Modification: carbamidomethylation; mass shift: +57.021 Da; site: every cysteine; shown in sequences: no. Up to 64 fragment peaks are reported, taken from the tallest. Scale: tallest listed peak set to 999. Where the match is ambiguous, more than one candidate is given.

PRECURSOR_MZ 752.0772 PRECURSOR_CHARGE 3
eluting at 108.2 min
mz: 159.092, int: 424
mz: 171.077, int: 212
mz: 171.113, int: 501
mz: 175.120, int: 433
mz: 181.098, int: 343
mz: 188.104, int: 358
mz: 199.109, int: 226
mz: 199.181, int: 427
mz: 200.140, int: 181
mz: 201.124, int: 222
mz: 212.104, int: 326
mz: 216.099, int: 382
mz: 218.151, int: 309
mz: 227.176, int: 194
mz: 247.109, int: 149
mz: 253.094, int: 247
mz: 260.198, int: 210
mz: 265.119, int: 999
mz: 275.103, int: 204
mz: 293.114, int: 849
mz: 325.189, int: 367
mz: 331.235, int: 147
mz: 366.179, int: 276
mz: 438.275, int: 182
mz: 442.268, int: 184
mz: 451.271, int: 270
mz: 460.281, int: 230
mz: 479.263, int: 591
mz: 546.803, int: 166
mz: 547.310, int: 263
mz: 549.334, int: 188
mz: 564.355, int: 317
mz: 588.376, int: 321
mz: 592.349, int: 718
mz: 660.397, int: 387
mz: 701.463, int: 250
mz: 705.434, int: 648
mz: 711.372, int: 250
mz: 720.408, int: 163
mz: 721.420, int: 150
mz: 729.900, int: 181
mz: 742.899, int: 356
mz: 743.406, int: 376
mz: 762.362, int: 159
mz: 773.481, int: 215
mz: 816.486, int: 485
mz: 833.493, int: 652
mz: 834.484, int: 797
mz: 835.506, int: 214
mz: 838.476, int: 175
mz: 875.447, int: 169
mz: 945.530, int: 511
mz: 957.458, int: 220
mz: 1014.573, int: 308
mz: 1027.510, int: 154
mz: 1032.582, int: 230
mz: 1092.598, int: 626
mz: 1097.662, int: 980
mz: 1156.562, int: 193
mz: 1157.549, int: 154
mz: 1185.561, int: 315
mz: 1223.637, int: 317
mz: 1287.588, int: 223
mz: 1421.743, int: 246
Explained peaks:
* 218.151 = y2 +AK
* 331.235 = y3 +I
* 460.281 = y4 +E
* 588.376 = y5 +K
* 701.463 = y6 +I
* 816.486 = y7 +D
* 945.530 = y8 +E
* 1092.598 = y9 +F
* 546.803 = y9^2+
* 1223.637 = y10 +M
* 1421.743 = y12 +PT
* 711.372 = y12^2+
* 227.176 = b2 +LL
* 479.263 = b4 +DH
* 592.349 = b5 +I
* 705.434 = b6 +L
* 833.493 = b7 +Q
* 200.140 = y2-H2O
* 201.124 = y2-NH3
* 442.268 = y4-H2O
* 1014.573 = b9-NH3
* 199.181 = a2
* 451.271 = a4
* 564.355 = a5
* 366.179 = int LDH
Peptide call: LLDHILQPTMFEDIKEIAK
Estimated probability: 99%
Monoisotopic mass: 2253.2079 Da; Mass error: +0.8 ppm; Matched intensity: 41%; Cleavages seen: 14 of 18; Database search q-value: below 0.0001; Measured neutral mass: 2253.210 Da
Probably mixed in: EYIPNLILATDIK [z=2] - y2 260.198, b2 293.114, y5 547.310, y6 660.397, y7 773.481, y10 1097.662

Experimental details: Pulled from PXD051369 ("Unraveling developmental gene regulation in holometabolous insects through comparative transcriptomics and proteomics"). Biological source: Bombyx mori. Protein digestion was performed with trypsin. Spectra from Orbitrap Exploris 480, fragmentation method HCD.